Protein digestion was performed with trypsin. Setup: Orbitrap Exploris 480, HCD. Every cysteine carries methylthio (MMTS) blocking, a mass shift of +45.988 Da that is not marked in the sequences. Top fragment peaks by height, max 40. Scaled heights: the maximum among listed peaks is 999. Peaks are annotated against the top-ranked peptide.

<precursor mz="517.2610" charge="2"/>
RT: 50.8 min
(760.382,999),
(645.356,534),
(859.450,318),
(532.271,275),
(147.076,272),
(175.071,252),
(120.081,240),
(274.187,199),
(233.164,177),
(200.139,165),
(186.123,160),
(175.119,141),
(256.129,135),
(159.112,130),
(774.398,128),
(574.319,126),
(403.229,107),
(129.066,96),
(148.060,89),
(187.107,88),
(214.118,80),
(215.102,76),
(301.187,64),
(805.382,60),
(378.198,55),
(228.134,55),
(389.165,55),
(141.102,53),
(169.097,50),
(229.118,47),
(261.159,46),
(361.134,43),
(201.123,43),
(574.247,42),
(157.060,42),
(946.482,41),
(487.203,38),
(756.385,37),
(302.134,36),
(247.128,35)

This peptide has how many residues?
Length: 9 residues.

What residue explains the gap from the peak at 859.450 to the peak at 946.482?
Measured gap 87.032 versus residue mass 87.032: a match to serine (S).

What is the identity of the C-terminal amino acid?
R, arginine.

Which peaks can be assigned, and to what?
y1 +R at 175.119 | y2 +V at 274.187 | y3 +E at 403.229 | y4 +E at 532.271 | y5 +L at 645.356 | y6 +D at 760.382 | y7 +V at 859.450 | y8 +S at 946.482 | b2 +SS at 175.071 | b4 +VD at 389.165 | b2-H2O at 157.060 | b3-H2O at 256.129 | a2 at 147.076 | SV-CO internal at 159.112 | SV-H2O internal at 169.097 | SV internal at 187.107 | DL-CO internal at 201.123 | VD internal at 215.102 | DL internal at 229.118 | SVD internal at 302.134 | DLEE internal at 487.203

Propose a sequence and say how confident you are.
SSVDLEEVR (prob. 0.99)

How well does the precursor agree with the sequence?
The computed m/z is 517.2617; the error is therefore -1.3 ppm.